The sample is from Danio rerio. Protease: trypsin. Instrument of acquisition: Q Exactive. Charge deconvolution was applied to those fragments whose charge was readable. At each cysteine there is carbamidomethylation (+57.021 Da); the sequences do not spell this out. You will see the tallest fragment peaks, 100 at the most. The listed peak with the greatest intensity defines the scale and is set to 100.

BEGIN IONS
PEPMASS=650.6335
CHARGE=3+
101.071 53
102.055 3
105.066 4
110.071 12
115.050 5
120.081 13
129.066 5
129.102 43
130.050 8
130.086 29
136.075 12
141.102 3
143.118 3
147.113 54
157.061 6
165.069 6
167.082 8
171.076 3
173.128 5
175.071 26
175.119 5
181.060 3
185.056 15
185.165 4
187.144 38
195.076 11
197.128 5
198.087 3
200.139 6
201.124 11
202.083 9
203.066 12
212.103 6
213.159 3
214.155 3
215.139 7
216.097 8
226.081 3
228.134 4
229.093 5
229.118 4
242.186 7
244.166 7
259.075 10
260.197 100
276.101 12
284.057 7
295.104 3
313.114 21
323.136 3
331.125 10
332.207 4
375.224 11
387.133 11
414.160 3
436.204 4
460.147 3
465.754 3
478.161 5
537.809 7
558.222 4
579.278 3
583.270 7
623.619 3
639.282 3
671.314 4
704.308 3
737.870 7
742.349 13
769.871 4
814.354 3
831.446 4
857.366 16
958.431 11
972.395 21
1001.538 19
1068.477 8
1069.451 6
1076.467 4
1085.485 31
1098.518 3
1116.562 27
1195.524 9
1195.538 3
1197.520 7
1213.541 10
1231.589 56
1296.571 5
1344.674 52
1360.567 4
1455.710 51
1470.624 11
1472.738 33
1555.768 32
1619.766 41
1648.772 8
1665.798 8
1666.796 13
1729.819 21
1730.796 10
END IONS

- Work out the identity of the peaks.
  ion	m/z
y1	147.113
y2	260.197
y3	375.224
y8++	465.754
y9	1001.538
y10	1116.562
y11	1231.589
y12	1344.674
y13	1472.738
y14	1619.766
b2	203.066
b3	331.125
b4	478.161
y1-H2O	129.102
y1-NH3	130.086
y2-H2O	242.186
y13-NH3	1455.710
y14-CH4SO	1555.768
y15-H2O	1729.819
y15-NH3	1730.796
b2-H2O	185.056
b3-H2O	313.114
b4-CH4SO	414.160
b4-H2O	460.147
a2	175.071
int SQ-H2O	198.087
int LD-CO	201.124
int SQ	216.097
int LD	229.118
int QM[+15.9949]	276.101
imm Q	101.071

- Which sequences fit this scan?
  1. DSQM[+15.9949]QLDDALRGNDDLK (99%)

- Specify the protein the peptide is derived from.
  Slow myosin heavy chain 1 isoform X1 (smyhc1, A0ACD6B7H9), residues 1654 to 1670.

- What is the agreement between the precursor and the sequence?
  The mass error is -0.5 ppm, as the calculated m/z is 650.6338.

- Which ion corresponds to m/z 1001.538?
  m/z 1001.538 is y9: the last 9 residues (ALRGNDDLK), charge 1+.